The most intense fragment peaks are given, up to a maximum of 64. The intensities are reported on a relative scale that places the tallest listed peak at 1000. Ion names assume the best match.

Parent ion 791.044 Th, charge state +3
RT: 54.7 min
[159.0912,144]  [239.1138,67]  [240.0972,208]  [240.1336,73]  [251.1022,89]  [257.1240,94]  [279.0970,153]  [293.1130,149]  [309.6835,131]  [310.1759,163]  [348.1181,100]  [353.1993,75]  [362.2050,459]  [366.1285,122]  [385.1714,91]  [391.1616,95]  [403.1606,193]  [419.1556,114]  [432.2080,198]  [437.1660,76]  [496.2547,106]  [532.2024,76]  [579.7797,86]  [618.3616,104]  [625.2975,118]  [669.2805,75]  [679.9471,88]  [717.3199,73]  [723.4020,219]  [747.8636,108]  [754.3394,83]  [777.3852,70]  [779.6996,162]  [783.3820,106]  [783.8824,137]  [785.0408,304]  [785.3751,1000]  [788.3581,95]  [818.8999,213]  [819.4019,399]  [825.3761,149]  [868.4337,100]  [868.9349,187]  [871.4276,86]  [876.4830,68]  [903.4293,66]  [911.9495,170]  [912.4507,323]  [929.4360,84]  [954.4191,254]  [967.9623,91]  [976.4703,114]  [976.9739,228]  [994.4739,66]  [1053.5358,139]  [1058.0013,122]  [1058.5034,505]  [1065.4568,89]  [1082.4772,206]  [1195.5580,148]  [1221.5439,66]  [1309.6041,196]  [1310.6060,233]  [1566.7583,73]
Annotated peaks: 310.1759 -> y2; 496.2547 -> y3; 625.2975 -> y4; 754.3394 -> y5; 825.3761 -> y6; 954.4191 -> y7; 1082.4772 -> y8; 1195.5580 -> y9; 1309.6041 -> y10; 747.8636 -> y11(2+); 783.3820 -> y12(2+); 818.8999 -> y13(2+); 868.4337 -> y14(2+); 911.9495 -> y15(2+); 976.4703 -> y16(2+); 1058.0013 -> y17(2+); 257.1240 -> b2; 1065.4568 -> y8-17; 903.4293 -> y15-17(2+); 967.9623 -> y16-17(2+); 239.1138 -> b2-18; 240.0972 -> b2-17; 403.1606 -> b3-17; 532.2024 -> b4-17; 717.3199 -> b6-18; 788.3581 -> b7-18; 579.7797 -> b10-18(2+); 929.4360 -> b16-18(2+); 785.0408 -> parent-18(3+); 785.3751 -> parent-17(3+); 293.1130 -> int YE; 159.0912 -> immonium W; 783.8824 -> y12(2+)+i; 819.4019 -> y13(2+)+i; 868.9349 -> y14(2+)+i; 912.4507 -> y15(2+)+i; 976.9739 -> y16(2+)+i; 1310.6060 -> y10+i
Possible sequences:
  QQYESVAAK(+57.02)NLQEAEEWYK | 90%
Chemical formula: C105H155N27O36 | Monoisotopic mass: 2370.1128 Da | Intensity explained: 66% | Source protein: Vimentin (VIM, P08670) | Position in protein: 274-292 | Precursor neutral mass: 2370.110 Da | Residues the ladder does not order: Y18-K19

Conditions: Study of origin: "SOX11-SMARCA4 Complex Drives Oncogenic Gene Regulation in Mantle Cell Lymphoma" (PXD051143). Origin (species): Homo sapiens. Recorded for this sample: strain: JVM2; material: nuclear protein extract; genotype: BioID2 only (control); treatment: doxycycline 0.1 ug/mL and biotin 50 uM; time: 24 h; extract: streptavidin pull-down of biotinylated proteins. Enzymatic digestion was performed using trypsin. Data were collected with HCD fragmentation on Orbitrap Fusion Lumos.